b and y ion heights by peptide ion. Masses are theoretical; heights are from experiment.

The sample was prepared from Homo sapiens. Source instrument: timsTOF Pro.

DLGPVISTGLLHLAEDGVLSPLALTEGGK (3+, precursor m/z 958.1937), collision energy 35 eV
383.1925   26.8 [b4]
443.2556   49.8 [y9 2+]
482.2609   13.4 [b5]
491.2460   33.3 [y5]
595.3450   38.5 [b6]
604.3301   27.3 [y6]
675.3672   23.8 [y7]
694.4008   48.5 [b14 2+]
758.9221   40.3 [b15 2+]
778.9119   100.0 [y16 2+]
816.4356   52.4 [b16 2+]
844.9464   35.5 [b17 2+]
885.5040   22.5 [y9]
894.4805   62.8 [b18 2+]
951.0226   23.8 [b19 2+]
972.5360   33.8 [y10]
994.5386   40.3 [b20 2+]
1085.6201   23.4 [y11]
1096.1021   23.4 [y22 2+]
1139.6180   13.0 [y23 2+]
1196.1602   24.7 [y24 2+]
1245.6943   26.4 [y25 2+]

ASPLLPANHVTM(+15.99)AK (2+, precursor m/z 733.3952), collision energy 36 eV
365.1853   70.1 [y3]
369.2133   19.5 [b4]
466.2330   55.8 [y4]
482.2973   49.4 [b5]
816.4033   33.9 [y7]
984.4931   100.0 [y9]

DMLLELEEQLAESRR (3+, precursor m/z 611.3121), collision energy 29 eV
247.0747   100.0 [b2]
360.1588   15.4 [b3]
418.2521   99.3 [y3]
473.2428   54.5 [b4]
494.7621   93.7 [y8 2+]
547.2947   6.3 [y4]
602.2854   31.5 [b5]
615.8255   60.8 [y10 2+]
680.3468   42.0 [y11 2+]
736.8888   7.0 [y12 2+]
793.4308   53.9 [y13 2+]

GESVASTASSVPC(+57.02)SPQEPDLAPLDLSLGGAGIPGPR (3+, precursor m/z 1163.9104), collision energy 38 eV
426.2459   100.0 [y4]
444.2089   37.1 [b5]
596.3515   93.3 [y6]
710.4014   92.4 [y15 2+]
781.4315   31.4 [y9]
976.4582   75.2 [b11]
981.5476   26.7 [y11]
1257.6365   40.9 [y25 2+]

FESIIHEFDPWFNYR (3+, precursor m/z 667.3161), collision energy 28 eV
277.1183   53.8 [b2]
338.1823   35.5 [y2]
364.1503   38.1 [b3]
441.7165   41.6 [y6 2+]
452.2252   24.9 [y3]
559.7613   37.6 [b9 2+]
599.2936   33.5 [y4]
701.3273   37.6 [b11 2+]
727.3774   23.9 [b6]
762.3569   46.7 [y11 2+]
774.8615   57.4 [b12 2+]
785.3729   82.8 [y5]
831.8830   47.7 [b13 2+]
862.4150   100.0 [y13 2+]
882.4257   57.9 [y6]
926.9363   34.0 [y14 2+]
997.4526   39.1 [y7]
1118.5153   25.9 [b9]
1215.5681   16.2 [b10]

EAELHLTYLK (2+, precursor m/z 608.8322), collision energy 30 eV
524.3079   70.6 [y4]
580.2725   73.5 [b5]
637.3920   72.6 [y5]
693.3566   62.7 [b6]
774.4509   12.7 [y6]
794.4043   100.0 [b7]
887.5349   82.4 [y7]
957.4677   87.3 [b8]
1016.5775   51.0 [y8]
1070.5516   69.6 [b9]

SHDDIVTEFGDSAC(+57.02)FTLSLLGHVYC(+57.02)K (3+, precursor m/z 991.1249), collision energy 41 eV
225.0982   80.2 [b2]
595.3235   73.6 [y10 2+]
608.7595   100.0 [b11 2+]
645.8474   61.4 [y11 2+]
706.3341   16.2 [y5]
897.3948   28.4 [b8]
991.9255   48.2 [b18 2+]

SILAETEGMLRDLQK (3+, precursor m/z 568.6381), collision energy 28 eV
388.2554   18.5 [y3]
545.2897   53.0 [y9 2+]
659.3835   15.2 [y5]
660.3348   74.2 [y11 2+]
695.8534   100.0 [y12 2+]
752.3954   68.2 [y13 2+]
772.4676   25.8 [y6]
1045.5234   35.1 [b10]

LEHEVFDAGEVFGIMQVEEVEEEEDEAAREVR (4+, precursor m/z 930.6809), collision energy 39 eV
564.2538   57.7 [b10 2+]
613.7880   100.0 [b11 2+]
687.3223   48.1 [b12 2+]
715.8329   68.1 [b13 2+]
755.3723   48.6 [b6]
772.3750   56.8 [b14 2+]
870.3992   22.8 [b7]
901.9246   39.8 [b16 2+]
909.9030   39.0 [y15 2+]
959.4373   34.9 [y16 2+]
998.4578   12.5 [b9]
1023.4666   25.3 [y17 2+]
1088.9868   5.8 [y18 2+]
1127.5004   33.2 [b10]
1145.5288   19.5 [y19 2+]
1174.0396   28.2 [y20 2+]
1226.5688   21.2 [b11]
1445.6342   27.4 [b25 2+]

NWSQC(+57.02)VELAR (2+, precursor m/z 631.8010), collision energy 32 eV
246.1561   74.1 [y2]
301.1295   50.3 [b2]
359.2401   57.9 [y3]
388.1615   47.0 [b3]
488.2827   62.2 [y4]
587.3511   32.4 [y5]
747.3818   26.0 [y6]
875.4404   100.0 [y7]
962.4724   80.0 [y8]
1148.5518   39.5 [y9]

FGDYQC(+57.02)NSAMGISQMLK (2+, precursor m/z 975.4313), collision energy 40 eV
320.1241   72.9 [b3]
391.2374   48.6 [y3]
483.1874   38.1 [b4]
519.2960   62.4 [y4]
606.3279   100.0 [y5]
611.2460   37.2 [b5]
771.2767   54.2 [b6]
776.4335   42.2 [y7]
885.3196   39.5 [b7]
907.4740   28.0 [y8]
972.3516   35.3 [b8]
978.5111   52.3 [y9]
1065.5431   4.6 [y10]
1231.4507   10.6 [b11]
1339.6167   11.9 [y12]
1344.5348   28.0 [b12]

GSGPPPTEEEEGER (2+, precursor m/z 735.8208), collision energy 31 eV
299.1350   47.9 [b4]
361.1830   51.3 [y3]
396.1878   69.7 [b5]
852.3734   100.0 [b9]
978.4011   18.5 [y8]
1075.4539   55.5 [y9]

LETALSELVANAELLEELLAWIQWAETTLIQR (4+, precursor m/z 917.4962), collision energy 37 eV
303.1775   59.1 [y2]
416.2616   57.1 [y3]
529.3456   5.8 [y4]
615.3348   39.6 [b6]
630.3933   66.2 [y5]
731.4410   37.7 [y6]
744.3774   100.0 [b7]
857.4615   35.1 [b8]
860.4836   55.2 [y7]
931.5208   38.3 [y8]
956.5299   48.7 [b9]
1027.5670   24.0 [b10]
1050.5598   31.2 [y17 2+]
1117.6000   14.3 [y9]
1212.6471   31.8 [b12]
1245.6586   5.8 [y10]
1358.7427   49.3 [y11]